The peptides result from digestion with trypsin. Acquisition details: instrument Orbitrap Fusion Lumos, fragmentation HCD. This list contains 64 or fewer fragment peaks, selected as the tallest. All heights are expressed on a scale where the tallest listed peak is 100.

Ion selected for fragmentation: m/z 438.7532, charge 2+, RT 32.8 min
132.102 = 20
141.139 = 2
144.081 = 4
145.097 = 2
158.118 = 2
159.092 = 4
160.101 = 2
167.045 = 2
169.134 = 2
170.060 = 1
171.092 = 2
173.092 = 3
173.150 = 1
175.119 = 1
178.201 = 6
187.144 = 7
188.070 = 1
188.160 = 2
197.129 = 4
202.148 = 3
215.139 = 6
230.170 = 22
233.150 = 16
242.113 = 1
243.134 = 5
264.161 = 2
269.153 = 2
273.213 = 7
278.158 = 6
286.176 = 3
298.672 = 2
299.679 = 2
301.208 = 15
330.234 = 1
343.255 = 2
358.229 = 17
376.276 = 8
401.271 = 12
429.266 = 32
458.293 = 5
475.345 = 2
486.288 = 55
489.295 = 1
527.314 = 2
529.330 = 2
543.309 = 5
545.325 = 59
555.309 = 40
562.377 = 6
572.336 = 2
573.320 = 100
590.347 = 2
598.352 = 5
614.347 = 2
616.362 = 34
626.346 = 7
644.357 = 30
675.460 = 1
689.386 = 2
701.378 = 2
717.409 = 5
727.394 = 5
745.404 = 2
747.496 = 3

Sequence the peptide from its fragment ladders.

The 2+ precursor at m/z 438.7532 corresponds to a neutral mass of 875.492 Da.

In the b series, reading runs from the N-terminus and begins at a proton (1.007):
b1 301.208: +300.201 = A with the terminal +229.16
b2 358.229: +57.021 = G
b3 429.266: +71.037 = A
b4 486.288: +57.022 = G
b5 573.320: +87.032 = S
b6 644.357: +71.037 = A
b7 745.404: +101.047 = T
Whole peptide (MH+, less water) minus the last b ion: 113.08 = L/I

Matched to (+229.16)-AGAGSATL, 875.492 Da calc. The mass differences alone cannot distinguish L from I.

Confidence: 0.99
Ions assigned:
  132.10 y(1)
  233.15 y(2)
  301.21 b(1)
  358.23 b(2)
  429.27 b(3)
  486.29 b(4)
  573.32 b(5)
  644.36 b(6)
  745.40 b(7)
  215.14 y(2)-H2O
  286.18 y(3)-H2O
  555.31 b(5)-H2O
  626.35 b(6)-H2O
  727.39 b(7)-H2O
  273.21 a(1)
  330.23 a(2)
  401.27 a(3)
  458.29 a(4)
  545.33 a(5)
  616.36 a(6)
  717.41 a(7)
  145.10 int(AT-CO)
  173.09 int(AT)
  230.17 intact tag